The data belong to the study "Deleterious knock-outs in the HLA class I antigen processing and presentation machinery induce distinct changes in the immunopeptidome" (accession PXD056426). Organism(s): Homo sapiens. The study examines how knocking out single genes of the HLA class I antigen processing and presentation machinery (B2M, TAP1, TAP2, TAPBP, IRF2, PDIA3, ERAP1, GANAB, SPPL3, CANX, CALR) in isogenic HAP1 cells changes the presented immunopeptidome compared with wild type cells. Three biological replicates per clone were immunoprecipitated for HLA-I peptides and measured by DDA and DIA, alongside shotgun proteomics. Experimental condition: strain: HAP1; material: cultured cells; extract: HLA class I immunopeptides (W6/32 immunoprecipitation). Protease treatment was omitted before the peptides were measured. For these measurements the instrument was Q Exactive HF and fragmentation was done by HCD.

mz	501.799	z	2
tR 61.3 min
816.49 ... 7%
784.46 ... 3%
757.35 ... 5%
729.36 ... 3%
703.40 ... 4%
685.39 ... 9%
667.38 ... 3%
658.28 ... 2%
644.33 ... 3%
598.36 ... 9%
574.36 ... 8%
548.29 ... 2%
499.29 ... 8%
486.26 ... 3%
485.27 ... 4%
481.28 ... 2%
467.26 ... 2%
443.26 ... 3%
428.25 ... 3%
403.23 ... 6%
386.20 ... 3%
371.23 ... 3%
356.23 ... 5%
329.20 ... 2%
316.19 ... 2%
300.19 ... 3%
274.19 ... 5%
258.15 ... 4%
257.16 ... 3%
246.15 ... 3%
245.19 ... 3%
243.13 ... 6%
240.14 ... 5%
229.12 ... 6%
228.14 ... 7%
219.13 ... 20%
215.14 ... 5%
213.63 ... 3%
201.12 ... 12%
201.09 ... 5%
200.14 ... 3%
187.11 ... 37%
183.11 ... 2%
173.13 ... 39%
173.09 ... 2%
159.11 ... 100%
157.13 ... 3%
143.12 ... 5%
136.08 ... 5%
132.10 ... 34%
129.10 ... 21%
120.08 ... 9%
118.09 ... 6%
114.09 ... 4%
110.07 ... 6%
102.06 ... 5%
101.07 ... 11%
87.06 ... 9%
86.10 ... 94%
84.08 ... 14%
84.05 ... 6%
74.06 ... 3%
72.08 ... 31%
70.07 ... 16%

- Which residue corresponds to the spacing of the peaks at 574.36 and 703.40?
  The spacing of 129.04 matches glutamate (E), whose residue mass is 129.04.

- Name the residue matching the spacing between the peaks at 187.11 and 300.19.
  Spacing 113.08 -> leucine or isoleucine (L/I), residue mass 113.08.

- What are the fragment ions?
  72.08 → imm(V)
84.05 → imm(E-H2O)
84.08 → imm(K-NH3)
86.10 → imm(L/I)
101.07 → imm(Q)
102.06 → imm(E)
114.09 → y1-H2O
132.10 → y1
159.11 → a2
187.11 → b2
200.14 → internal QV-CO
201.12 → y2-H2O
215.14 → internal LE-CO
219.13 → y2
228.14 → internal QV
240.14 → internal EK-H2O
243.13 → internal LE
257.16 → internal KQ
258.15 → internal EK
300.19 → b3
356.23 → internal KQV
371.23 → internal LEK
386.20 → internal EKQ
428.25 → y4-H2O
443.26 → internal KQVS
485.27 → internal EKQV
499.29 → internal LEKQ
574.36 → y5
667.38 → b6-H2O
685.39 → b6
703.40 → y6
784.46 → b7
816.49 → y7

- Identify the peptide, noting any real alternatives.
  1) SVLEKQVSL [near certain]

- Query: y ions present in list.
  y1, y2, y5, y6 and y7.

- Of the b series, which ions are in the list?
  b2, b3, b6 and b7.